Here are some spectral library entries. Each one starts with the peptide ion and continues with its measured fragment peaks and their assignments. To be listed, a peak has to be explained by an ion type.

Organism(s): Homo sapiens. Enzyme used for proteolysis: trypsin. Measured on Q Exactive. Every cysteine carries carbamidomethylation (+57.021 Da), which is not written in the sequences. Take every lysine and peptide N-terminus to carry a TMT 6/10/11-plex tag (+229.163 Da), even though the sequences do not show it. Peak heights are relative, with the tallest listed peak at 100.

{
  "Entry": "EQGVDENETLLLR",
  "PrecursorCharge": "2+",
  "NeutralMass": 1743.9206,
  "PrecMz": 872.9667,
  "data": [[1386.717, 12, "y(12)"], [1344.643, 10, "b(10)"], [1258.665, 14, "y(11)"], [1231.562, 12, "b(9)"], [1213.553, 10, "b(9)-H2O"], [1130.515, 14, "b(8)"], [1001.472, 17, "b(7)"], [987.548, 53, "y(8)"], [887.427, 30, "b(6)"], [858.503, 17, "y(7)"], [758.386, 51, "b(5)"], [643.358, 32, "b(4)"], [615.419, 20, "y(5)"], [615.367, 14, "a(4)"], [544.292, 24, "b(3)"], [487.271, 26, "b(2)"], [401.287, 10, "y(3)"], [359.212, 50, "b(1)"], [331.217, 35, "a(1)"], [288.203, 15, "y(2)"], [271.176, 15, "y(2)-NH3"], [244.092, 13, "int(EN)"], [230.170, 100, "cleaved tag"], [175.119, 80, "y(1)"], [158.092, 15, "y(1)-NH3"]]
}
Assignment confidence: 0.99

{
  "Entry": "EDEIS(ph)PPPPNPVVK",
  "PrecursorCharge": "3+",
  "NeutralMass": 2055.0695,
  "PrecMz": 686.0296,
  "data": [[979.612, 19, "y(7)"], [882.560, 35, "y(6)"], [882.439, 24, "b(6)-H3PO4"], [785.386, 87, "b(5)-H3PO4"], [716.365, 7, "b(4)"], [688.370, 6, "a(4)"], [671.464, 100, "y(4)"], [603.281, 79, "b(3)"], [585.270, 7, "b(3)-H2O"], [575.286, 21, "a(3)"], [574.412, 15, "y(3)"], [490.309, 17, "y(7) 2+"], [475.344, 68, "y(2)"], [474.239, 75, "b(2)"], [406.208, 10, "int(PPPN)"], [376.275, 75, "y(1)"], [359.212, 10, "b(1)"], [336.235, 7, "y(4) 2+"], [309.155, 25, "int(PPN)"], [230.170, 57, "cleaved tag"], [212.103, 27, "int(PN)"], [197.128, 11, "int(PV)"], [195.112, 10, "int(PP)"], [169.133, 19, "int(PV-CO)"], [167.118, 8, "int(PP-CO)"]]
}
Assignment confidence: 0.99